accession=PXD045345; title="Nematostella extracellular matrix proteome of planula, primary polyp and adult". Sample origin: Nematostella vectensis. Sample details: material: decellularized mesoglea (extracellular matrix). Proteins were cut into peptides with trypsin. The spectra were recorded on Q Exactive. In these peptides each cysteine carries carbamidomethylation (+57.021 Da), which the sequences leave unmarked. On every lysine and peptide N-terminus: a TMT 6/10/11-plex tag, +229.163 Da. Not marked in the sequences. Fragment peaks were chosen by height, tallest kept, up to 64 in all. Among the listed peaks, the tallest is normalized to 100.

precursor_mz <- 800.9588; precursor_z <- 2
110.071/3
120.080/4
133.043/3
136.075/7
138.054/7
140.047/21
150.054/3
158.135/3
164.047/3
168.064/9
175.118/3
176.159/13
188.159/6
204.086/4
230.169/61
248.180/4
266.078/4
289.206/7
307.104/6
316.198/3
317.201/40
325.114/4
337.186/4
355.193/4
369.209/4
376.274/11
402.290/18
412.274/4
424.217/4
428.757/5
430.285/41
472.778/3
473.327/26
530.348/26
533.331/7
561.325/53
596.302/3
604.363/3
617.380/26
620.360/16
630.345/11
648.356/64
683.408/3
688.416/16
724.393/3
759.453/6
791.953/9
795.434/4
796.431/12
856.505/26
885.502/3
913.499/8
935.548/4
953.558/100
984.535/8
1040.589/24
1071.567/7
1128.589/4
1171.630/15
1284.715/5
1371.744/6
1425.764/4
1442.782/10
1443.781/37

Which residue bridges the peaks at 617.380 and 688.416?
For a gap of 71.036, the match is alanine (A), with residue mass 71.037.

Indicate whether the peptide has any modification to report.
None to report.

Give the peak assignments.
y1 (376.274) | y2 (473.327) | y3 (530.348) | y4 (617.380) | y5 (688.416) | y6 (759.453) | y7 (856.505) | y7++ (428.757) | y8 (953.558) | y9 (1040.589) | y10 (1171.630) | y11 (1284.715) | b1 (317.201) | b2 (430.285) | b3 (561.325) | b4 (648.356) | b7 (913.499) | b8 (984.535) | b9 (1071.567) | b10 (1128.589) | y8-H2O (935.548) | b2-H2O (412.274) | b4-H2O (630.345) | a1 (289.206) | a2 (402.290) | a3 (533.331) | a4 (620.360) | a7 (885.502) | prec-H2O++ (791.953) | int PPAA (337.186) | int PPAAS (424.217) | tag ion (230.169)

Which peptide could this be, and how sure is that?
#1 SIMSPPAASGPK: 0.99

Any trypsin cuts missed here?
No.